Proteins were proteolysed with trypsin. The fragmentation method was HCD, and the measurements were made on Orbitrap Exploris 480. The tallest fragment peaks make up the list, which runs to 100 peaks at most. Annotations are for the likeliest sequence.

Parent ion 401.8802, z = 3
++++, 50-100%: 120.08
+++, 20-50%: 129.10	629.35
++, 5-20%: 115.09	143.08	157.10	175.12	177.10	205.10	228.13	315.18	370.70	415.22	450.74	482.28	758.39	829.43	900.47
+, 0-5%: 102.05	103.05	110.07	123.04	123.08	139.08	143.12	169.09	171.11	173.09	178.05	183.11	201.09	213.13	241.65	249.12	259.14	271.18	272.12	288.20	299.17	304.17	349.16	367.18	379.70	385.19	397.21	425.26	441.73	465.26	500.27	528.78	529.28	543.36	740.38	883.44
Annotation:
* 175.12 = y1 +R
* 288.20 = y2 +I
* 425.26 = y3 +H
* 213.13 = y3^2
* 482.28 = y4 +G
* 241.65 = y4^2
* 629.35 = y5 +F
* 315.18 = y5^2
* 758.39 = y6 +E
* 379.70 = y6^2
* 829.43 = y7 +A
* 415.22 = y7^2
* 900.47 = y8 +A
* 450.74 = y8^2
* 500.27 = y9^2 +V
* 528.78 = y10^2 +G
* 205.10 = b2 +FG
* 304.17 = b3 +V
* 271.18 = y2-17
* 465.26 = y4-17
* 740.38 = y6-18
* 370.70 = y6-18^2
* 883.44 = y8-17
* 441.73 = y8-18^2
* 177.10 = a2
* 115.09 = int AA-28
* 129.10 = int GV-28
* 143.08 = int AA
* 143.12 = int VA-28
* 157.10 = int GV
* 171.11 = int VA
* 173.09 = int AE-28
* 201.09 = int AE
* 228.13 = int GVA
* 272.12 = int AAE
* 299.17 = int GVAA
* 102.05 = Imm-E
* 110.07 = Imm-H
* 120.08 = Imm-F
* 529.28 = y10^2 13C
Sequences that fit:
#1 FGVAAEFGHIR - high
Mods: none; Error: -0.7 ppm; Matched intensity: 95%; Cleavages seen: 10 of 10; Species: Streptomyces albidoflavus; Measured neutral mass: 1202.619 Da